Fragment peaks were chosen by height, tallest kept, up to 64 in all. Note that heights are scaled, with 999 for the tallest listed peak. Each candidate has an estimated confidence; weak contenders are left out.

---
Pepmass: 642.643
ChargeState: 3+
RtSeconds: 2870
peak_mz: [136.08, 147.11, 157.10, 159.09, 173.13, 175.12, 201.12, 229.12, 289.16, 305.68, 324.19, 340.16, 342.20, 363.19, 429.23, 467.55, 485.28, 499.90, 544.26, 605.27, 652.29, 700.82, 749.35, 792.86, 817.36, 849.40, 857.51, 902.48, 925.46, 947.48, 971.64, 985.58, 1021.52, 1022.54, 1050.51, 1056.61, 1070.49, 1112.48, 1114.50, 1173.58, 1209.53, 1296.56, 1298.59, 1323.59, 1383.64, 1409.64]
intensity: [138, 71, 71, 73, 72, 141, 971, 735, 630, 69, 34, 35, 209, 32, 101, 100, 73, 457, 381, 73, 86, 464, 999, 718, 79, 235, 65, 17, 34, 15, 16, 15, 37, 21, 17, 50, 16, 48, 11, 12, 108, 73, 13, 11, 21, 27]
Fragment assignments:
y1+ 175.12
y2+ 289.16
y7+ 817.36
y9++ 544.26
y11++ 652.29
y12++ 700.82
y13++ 749.35
y14++ 792.86
y15++ 849.40
b2+ 229.12
b3+ 342.20
b4+ 429.23
b3-H2O+ 324.19
a2+ 201.12
What it could be:
1. DLLSPPTDNRPGQMDNR - 99%
Modified residues: none
Chemical formula: C78H128N26O29S
Theoretical neutral mass: 1924.9061 Da
Explained intensity: 75%
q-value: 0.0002
From protein: Lysine-specific demethylase 2B (Kdm2b, Q6P1G2)
Organism: Mus musculus
Precursor neutral mass: 1924.907 Da
Order not shown by the fragments: D1-L2, T7-D8, N9-R10, P11-D15

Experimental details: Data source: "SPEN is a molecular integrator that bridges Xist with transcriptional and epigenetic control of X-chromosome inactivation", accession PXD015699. The sample under study is from Mus musculus. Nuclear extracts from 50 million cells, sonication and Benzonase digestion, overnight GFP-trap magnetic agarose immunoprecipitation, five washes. The sample: material: nuclear extract; extract: GFP-trap immunoprecipitate. Peptides were produced with trypsin as the protease. Precursors were fragmented using HCD; instrument: Q Exactive HF-X.